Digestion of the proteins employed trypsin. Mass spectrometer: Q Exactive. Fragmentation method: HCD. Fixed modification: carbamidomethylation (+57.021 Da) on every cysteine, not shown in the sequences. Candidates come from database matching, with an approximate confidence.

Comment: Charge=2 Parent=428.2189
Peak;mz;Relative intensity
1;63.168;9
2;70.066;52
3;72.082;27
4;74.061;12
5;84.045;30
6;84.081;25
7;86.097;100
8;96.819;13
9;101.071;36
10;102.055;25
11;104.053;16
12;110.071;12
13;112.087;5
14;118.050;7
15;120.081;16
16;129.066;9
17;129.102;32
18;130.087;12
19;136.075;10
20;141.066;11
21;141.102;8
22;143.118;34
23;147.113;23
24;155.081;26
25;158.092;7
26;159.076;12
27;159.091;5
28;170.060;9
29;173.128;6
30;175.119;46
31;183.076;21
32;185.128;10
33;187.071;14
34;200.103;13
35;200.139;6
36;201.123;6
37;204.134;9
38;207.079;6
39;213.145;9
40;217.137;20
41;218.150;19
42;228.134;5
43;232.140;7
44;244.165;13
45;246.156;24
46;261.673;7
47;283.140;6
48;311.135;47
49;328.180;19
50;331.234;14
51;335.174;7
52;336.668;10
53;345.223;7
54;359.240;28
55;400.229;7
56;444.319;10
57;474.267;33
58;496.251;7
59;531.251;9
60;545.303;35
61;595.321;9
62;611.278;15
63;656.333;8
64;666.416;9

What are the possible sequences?
(-17.03)-QAQADLAR
Match confidence: 99%

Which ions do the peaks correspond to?
y1+ = 175.119 | y2+ = 246.156 | y3+ = 359.240 | y4+ = 474.267 | y5+ = 545.303 | b2+ = 183.076 | b3+ = 311.135 | y1-NH3+ = 158.092 | y6-NH3+ = 656.333 | y6-H2O++ = 328.180 | a1+ = 84.045 | a2+ = 155.081 | a3+ = 283.140 | imm(L/I) = 86.097 | imm(Q) = 101.071 | imm(R-NH3) = 112.087

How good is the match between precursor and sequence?
The theoretical m/z is 428.2196, which gives an error of -1.6 ppm.

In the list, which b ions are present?
b2 and b3.

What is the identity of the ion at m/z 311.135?
The signal at m/z 311.135 is annotated b3+: the first 3 residues (QAQ), charge 1+.

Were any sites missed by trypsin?
No.